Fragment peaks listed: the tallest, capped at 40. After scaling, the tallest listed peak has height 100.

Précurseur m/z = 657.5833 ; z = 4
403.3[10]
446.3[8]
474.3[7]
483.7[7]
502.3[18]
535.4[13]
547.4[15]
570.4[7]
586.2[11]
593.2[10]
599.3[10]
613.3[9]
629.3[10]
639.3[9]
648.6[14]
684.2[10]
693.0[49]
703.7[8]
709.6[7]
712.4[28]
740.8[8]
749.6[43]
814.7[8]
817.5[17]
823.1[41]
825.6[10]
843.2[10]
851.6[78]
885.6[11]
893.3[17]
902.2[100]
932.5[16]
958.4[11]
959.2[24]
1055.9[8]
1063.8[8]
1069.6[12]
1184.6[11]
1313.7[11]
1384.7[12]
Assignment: MDGVVPIITGFLAEDHDGNVTTLGR
Confidence: confident, 99%
Could also be: -
Elemental formula: C114H183N31O38S
Intensity explained: 76%
Stretches of unproven order: M1-V4, G18-V20, T22-R25
Fragment assignments:
446.3	y4
547.4	y5
817.5	y8
932.5	y9
1069.6	y10
535.4	y10²⁺
1184.6	y11
1313.7	y12
1384.7	y13
693.0	y13²⁺
749.6	y14²⁺
823.1	y15²⁺
851.6	y16²⁺
902.2	y17²⁺
958.4	y18²⁺
1063.8	y20²⁺
709.6	y20³⁺
403.3	b4
502.3	b5
599.3	b6
712.4	b7
825.6	b8
613.3	b12-H2O²⁺
474.3	a5

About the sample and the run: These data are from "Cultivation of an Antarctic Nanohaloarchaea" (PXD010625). Conditions of this sample: run type: fraction series; organism: Candidatus Nanohaloarchaeum antarcticus with Halorubrum lacusprofundi (enrichment co-culture); material: cells (whole cell protein extract); extract: SDS-PAGE gel slice, in-gel trypsin digest; fraction: gel slice 52-95 kDa. Cleaved with trypsin. The experiment used Orbitrap Fusion Lumos as its mass spectrometer. Expect fragment mass errors of up to 0.5 m/z.